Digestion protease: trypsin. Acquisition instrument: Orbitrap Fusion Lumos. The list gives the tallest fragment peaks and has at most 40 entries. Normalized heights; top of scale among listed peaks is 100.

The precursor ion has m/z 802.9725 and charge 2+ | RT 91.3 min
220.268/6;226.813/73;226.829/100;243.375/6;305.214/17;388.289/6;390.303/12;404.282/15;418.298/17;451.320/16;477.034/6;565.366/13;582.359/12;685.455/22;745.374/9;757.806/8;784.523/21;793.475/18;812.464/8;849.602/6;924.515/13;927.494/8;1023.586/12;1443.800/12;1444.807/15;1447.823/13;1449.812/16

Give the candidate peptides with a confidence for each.
1. [+304.2071]-IFLDMVMK[+304.2071] | very high

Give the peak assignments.
305.214 [tag ion], 390.303 [a1], 418.298 [b1], 451.320 [y1], 565.366 [b2], 582.359 [y2], 793.475 [b4], 812.464 [y4], 924.515 [b5], 927.494 [y5], 1023.586 [b6]

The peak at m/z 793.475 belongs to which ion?
The peak at m/z 793.475 is assigned to b4, which represents the first 4 residues (IFLD), charge 1+.

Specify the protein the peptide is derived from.
Serine aminopeptidase S33 domain-containing protein (Bd3128, Q6MIM6), residues 88 to 95.

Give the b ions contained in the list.
b1, b2, b4, b5 and b6.

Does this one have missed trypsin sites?
It has none.